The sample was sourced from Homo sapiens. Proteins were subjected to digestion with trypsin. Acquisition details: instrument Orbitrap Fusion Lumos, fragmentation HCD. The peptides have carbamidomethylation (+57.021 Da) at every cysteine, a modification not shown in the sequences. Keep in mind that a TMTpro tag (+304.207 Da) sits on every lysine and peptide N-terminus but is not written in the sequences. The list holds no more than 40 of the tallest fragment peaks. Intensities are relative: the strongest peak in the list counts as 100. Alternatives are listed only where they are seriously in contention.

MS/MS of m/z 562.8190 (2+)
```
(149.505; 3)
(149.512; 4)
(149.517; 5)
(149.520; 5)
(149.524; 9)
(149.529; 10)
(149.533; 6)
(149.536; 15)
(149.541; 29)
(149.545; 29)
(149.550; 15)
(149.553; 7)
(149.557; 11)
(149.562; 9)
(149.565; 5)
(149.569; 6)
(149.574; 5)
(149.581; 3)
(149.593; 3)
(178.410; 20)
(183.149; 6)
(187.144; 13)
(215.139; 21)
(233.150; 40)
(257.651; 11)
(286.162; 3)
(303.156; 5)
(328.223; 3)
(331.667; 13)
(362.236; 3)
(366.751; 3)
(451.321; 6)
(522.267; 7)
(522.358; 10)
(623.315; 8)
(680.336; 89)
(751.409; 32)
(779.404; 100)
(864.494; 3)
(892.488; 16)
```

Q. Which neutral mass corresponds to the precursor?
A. 1123.623 Da. Working: subtract the proton mass 1.00728 from the m/z, then multiply by 2.

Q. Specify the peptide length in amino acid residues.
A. Its length is 8 residues.

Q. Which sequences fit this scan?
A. GCTGVITL - almost certain, 99%

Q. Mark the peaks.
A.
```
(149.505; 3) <?>
(149.512; 4) <?>
(149.517; 5) <?>
(149.520; 5) <?>
(149.524; 9) <?>
(149.529; 10) <?>
(149.533; 6) <?>
(149.536; 15) <?>
(149.541; 29) <?>
(149.545; 29) <?>
(149.550; 15) <?>
(149.553; 7) <?>
(149.557; 11) <?>
(149.562; 9) <?>
(149.565; 5) <?>
(149.569; 6) <?>
(149.574; 5) <?>
(149.581; 3) <?>
(149.593; 3) <?>
(178.410; 20) <?>
(183.149; 6) <?>
(187.144; 13) <?>
(215.139; 21) <y2-H2O+>
(233.150; 40) <y2+>
(257.651; 11) <?>
(286.162; 3) <?>
(303.156; 5) <?>
(328.223; 3) <y3-H2O+>
(331.667; 13) <?>
(362.236; 3) <b1+>
(366.751; 3) <?>
(451.321; 6) <?>
(522.267; 7) <b2+>
(522.358; 10) <?>
(623.315; 8) <b3+>
(680.336; 89) <b4+>
(751.409; 32) <a5+>
(779.404; 100) <b5+>
(864.494; 3) <a6+>
(892.488; 16) <b6+>
```

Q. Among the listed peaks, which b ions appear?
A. b1, b2, b3, b4, b5 and b6.